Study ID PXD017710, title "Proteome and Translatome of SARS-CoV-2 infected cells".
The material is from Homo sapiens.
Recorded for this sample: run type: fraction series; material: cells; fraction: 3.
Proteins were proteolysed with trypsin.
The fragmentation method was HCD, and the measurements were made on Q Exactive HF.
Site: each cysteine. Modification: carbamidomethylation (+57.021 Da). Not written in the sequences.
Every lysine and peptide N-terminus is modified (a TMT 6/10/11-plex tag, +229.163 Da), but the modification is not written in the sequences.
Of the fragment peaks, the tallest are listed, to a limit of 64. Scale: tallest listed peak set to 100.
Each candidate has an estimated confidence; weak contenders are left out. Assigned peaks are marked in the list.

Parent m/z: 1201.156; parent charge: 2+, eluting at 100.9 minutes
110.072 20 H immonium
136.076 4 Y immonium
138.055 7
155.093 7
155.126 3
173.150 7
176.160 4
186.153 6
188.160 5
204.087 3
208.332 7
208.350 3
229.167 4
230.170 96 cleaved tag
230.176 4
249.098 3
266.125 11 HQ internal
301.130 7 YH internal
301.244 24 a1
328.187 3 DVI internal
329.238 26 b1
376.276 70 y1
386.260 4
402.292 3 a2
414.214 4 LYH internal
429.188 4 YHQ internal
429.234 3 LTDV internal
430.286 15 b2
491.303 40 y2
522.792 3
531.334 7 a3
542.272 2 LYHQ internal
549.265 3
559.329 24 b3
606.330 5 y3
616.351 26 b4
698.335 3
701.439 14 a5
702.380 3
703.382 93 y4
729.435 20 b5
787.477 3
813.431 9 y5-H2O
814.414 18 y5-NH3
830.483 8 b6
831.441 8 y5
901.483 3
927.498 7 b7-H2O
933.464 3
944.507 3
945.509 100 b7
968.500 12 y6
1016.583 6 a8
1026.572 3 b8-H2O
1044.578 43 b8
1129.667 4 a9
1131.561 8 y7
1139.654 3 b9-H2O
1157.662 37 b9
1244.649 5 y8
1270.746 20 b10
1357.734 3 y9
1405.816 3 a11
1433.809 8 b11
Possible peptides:
1. VTEGLTDVILYHQPDDK - 99%
Chemical formula: C102[13C]8H175N23[15N]2O34
Calculated mass: 2400.2942 Da
Intensity explained: 90%
Cleavages seen: 16 of 16
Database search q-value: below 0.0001
Taxon: Homo sapiens
Observed mass: 2400.297 Da
Order not fixed by the main ion series: none